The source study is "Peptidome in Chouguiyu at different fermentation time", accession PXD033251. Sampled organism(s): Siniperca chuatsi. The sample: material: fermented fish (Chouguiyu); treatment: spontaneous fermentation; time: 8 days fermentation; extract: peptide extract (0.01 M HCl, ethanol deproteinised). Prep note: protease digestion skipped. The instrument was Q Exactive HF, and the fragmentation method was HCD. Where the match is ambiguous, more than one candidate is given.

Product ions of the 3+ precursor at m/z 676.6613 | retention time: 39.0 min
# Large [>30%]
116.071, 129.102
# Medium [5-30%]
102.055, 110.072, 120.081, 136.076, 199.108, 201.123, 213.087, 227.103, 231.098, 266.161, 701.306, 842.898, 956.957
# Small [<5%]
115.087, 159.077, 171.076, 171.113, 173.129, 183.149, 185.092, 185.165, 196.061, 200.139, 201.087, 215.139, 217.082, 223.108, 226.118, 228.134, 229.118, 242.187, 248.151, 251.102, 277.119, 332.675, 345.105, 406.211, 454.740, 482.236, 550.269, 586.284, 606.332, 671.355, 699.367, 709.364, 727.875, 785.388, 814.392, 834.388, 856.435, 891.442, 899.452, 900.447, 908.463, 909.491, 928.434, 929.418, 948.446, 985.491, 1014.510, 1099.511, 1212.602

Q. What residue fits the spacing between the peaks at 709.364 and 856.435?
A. The step is 147.071; phenylalanine (F) has residue mass 147.068 and matches it.

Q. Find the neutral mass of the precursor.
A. Neutral mass: 2026.962 Da; formula: (m/z − 1.00728) × 3.

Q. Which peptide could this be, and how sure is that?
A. HKTDLNFENLKGGDDLDP
Estimated probability: 99%
Not ruled out: -

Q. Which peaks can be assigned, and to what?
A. 116.071 [y1 +P], 231.098 [y2 +D], 266.161 [b2 +HK], 482.236 [b4 +TD], 709.364 [b6 +LN], 856.435 [b7 +F], 1099.511 [b9 +EN], 550.269 [b9^2], 1212.602 [b10 +L], 699.367 [b12^2 +KG], 727.875 [b13^2 +G], 785.388 [b14^2 +D], 842.898 [b15^2 +D], 899.452 [b16^2 +L], 956.957 [b17^2 +D], 213.087 [y2-18], 248.151 [b2-18], 834.388 [b15-17^2], 948.446 [b17-17^2], 200.139 [int(LN-28)], 201.123 [int(DL-28)], 217.082 [int(TD)], 228.134 [int(LN)], 229.118 [int(DL)], 242.187 [int(LK)], 277.119 [int(FE)], 345.105 [int(GGDD)], 102.055 [immonium E], 110.072 [immonium H], 120.081 [immonium F]

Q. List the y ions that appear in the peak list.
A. y1 and y2.

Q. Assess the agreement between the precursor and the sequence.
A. A theoretical m/z of 676.6605 puts the error at +1.2 ppm.

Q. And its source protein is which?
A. creatine kinase (C7ASM1), residues 106 to 123.